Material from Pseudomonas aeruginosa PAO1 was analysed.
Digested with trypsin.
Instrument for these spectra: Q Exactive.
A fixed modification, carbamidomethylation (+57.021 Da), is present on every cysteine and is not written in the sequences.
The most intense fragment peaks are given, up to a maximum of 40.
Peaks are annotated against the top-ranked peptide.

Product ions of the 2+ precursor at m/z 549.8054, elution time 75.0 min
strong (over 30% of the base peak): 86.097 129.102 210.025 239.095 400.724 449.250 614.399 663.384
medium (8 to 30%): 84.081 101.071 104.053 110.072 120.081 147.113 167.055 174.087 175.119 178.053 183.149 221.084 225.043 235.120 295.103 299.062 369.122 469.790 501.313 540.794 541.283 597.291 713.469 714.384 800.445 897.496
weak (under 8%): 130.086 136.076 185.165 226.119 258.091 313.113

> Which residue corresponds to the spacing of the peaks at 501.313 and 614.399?
Observed 113.086, residue mass 113.084, matched to leucine or isoleucine (L/I).

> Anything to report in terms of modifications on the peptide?
The answer is no.

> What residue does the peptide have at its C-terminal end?
Arginine (R).

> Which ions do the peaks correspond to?
86.097 = imm(L/I) | 614.399 = y5 | 369.122 = b3-NH3 | 175.119 = y1 | 540.794 = prec-H2O 2+ | 713.469 = y6 | 101.071 = imm(Q) | 501.313 = y4 | 469.790 = y8 2+ | 258.091 = b2

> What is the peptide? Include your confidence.
CPQVLINVR (confidence 90%)

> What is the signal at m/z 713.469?
The ion observed at m/z 713.469 is y6. It represents the last 6 residues (VLINVR), charge 1+.

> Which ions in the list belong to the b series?
b2.

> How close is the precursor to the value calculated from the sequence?
Expected m/z 549.8081; deviation -4.8 ppm.